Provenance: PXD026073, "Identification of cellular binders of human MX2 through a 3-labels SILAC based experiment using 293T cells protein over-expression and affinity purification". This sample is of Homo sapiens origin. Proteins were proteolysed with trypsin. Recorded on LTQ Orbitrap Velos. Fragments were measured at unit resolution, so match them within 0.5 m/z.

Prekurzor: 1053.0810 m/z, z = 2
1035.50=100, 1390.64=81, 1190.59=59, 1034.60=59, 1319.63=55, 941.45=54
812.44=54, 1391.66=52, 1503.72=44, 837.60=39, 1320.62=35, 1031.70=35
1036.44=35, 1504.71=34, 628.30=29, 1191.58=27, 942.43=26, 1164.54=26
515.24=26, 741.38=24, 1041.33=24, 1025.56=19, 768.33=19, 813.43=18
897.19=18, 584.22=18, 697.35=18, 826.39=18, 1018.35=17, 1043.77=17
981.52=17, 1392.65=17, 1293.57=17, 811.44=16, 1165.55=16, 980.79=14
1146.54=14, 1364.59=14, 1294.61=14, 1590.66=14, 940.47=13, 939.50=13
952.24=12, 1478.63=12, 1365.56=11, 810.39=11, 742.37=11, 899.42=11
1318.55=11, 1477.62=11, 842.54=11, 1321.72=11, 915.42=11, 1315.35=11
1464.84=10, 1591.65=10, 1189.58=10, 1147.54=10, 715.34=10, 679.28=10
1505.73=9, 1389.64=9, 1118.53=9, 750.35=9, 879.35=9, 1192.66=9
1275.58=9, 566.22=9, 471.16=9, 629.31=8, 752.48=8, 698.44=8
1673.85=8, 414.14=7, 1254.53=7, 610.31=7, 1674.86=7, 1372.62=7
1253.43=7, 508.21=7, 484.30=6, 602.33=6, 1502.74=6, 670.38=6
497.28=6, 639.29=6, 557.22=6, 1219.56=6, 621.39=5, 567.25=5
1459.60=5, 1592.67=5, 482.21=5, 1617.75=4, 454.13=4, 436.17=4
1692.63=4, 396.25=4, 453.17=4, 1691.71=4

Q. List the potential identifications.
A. SGGTEGLLAEK(+8)LEALITQTR(+10) (99%)

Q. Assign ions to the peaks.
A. 396.25 y3-18, 471.16 b6-18, 497.28 y4-18, 515.24 y4, 584.22 b7-18, 602.33 b7, 610.31 y5-18, 628.30 y5, 629.31 y5+i, 697.35 b8-18, 698.44 b8-18+i, 715.34 b8, 741.38 y6, 742.37 y6+i, 752.48 y13^2, 768.33 b9-18, 812.44 y7, 813.43 y7+i, 837.60 y15^2, 915.42 b10, 941.45 y8, 942.43 y8+i, 1146.54 b12-18, 1164.54 b12, 1165.55 b12+i, 1190.59 y10, 1191.58 y10+i, 1275.58 b13-18, 1293.57 b13, 1294.61 b13+i, 1319.63 y11, 1320.62 y11+i, 1364.59 b14, 1365.56 b14+i, 1372.62 y12-18, 1390.64 y12, 1391.66 y12+i, 1459.60 b15-18, 1477.62 b15, 1478.63 b15+i, 1503.72 y13, 1504.71 y13+i, 1590.66 b16, 1591.65 b16+i, 1691.71 b17, 1692.63 b17+i